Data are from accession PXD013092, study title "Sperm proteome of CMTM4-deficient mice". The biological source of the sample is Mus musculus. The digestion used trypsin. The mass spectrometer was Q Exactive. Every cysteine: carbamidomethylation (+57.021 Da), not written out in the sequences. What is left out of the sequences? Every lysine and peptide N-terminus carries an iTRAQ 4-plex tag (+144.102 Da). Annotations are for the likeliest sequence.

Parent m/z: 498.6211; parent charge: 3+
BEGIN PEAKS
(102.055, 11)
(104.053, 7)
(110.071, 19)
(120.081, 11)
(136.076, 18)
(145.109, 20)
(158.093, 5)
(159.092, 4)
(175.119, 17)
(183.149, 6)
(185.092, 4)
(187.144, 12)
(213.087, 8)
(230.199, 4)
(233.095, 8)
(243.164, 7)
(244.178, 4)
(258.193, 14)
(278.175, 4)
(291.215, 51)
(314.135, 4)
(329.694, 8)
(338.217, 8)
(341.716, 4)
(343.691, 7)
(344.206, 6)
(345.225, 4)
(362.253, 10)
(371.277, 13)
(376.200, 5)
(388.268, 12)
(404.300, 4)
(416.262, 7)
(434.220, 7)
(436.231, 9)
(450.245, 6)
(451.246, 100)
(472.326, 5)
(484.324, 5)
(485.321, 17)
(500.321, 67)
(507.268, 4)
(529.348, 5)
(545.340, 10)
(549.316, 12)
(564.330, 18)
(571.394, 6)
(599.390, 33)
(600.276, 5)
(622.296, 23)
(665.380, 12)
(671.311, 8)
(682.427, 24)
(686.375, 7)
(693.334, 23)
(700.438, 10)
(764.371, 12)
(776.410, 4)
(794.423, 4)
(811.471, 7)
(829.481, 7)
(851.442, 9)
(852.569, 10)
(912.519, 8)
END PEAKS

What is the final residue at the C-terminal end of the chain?
Lysine [K].

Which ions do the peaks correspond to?
291.215 is y(1) +K, 451.246 is y(2) +C, 564.330 is y(3) +I, 665.380 is y(4) +T, 794.423 is y(5) +E, 258.193 is b(1) +L, 371.277 is b(2) +I, 500.321 is b(3) +E, 599.390 is b(4) +V, 700.438 is b(5) +T, 829.481 is b(6) +E, 434.220 is y(2)-NH3, 776.410 is y(5)-H2O, 682.427 is b(5)-H2O, 811.471 is b(6)-H2O, 912.519 is b(7)-H2O, 230.199 is a(1), 472.326 is a(3), 571.394 is a(4), 102.055 is imm. E, 145.109 is whole tag

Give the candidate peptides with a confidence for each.
LIEVTETICK (0.99)

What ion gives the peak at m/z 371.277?
m/z 371.277 is b(2): the first 2 residues (LI), charge 1+.

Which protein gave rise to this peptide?
Protein canopy homolog 3 (Cnpy3, Q9DAU1), residues 96 to 105.

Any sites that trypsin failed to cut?
There are none.